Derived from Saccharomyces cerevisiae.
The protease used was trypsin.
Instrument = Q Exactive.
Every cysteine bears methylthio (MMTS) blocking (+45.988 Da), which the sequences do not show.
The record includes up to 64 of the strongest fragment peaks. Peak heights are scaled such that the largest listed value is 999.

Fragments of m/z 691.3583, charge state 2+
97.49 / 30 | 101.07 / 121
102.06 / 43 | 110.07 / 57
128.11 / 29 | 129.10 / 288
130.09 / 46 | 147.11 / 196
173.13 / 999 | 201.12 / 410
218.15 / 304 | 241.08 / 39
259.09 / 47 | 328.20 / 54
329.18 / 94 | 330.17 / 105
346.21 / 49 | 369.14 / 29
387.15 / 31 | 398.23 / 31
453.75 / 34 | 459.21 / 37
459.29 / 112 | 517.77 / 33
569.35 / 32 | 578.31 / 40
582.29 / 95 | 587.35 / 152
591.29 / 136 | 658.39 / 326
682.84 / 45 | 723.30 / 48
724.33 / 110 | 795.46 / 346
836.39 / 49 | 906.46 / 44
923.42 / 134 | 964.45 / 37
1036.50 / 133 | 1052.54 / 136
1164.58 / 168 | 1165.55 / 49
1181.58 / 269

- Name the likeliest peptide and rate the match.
  #1 TVEEQHAQLQAK (very high, 99%)

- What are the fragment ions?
  101.07 -> Imm-Q; 102.06 -> Imm-E; 110.07 -> Imm-H; 129.10 -> y1-H2O; 130.09 -> y1-NH3; 147.11 -> y1; 173.13 -> a2; 201.12 -> b2; 218.15 -> y2; 241.08 -> internal-EE-H2O; 259.09 -> internal-EE; 328.20 -> y3-H2O; 329.18 -> y3-NH3; 330.17 -> b3; 346.21 -> y3; 369.14 -> internal-EEQ-H2O; 387.15 -> internal-EEQ; 398.23 -> y7^2; 453.75 -> y8-NH3^2; 459.21 -> b4; 459.29 -> y4; 517.77 -> y9-H2O^2; 582.29 -> y10-H2O^2; 587.35 -> y5; 591.29 -> y10^2; 658.39 -> y6; 682.84 -> precursor-NH3^2; 724.33 -> b6; 906.46 -> y8-NH3; 923.42 -> b8; 1036.50 -> b9; 1052.54 -> y9; 1164.58 -> b10; 1181.58 -> y10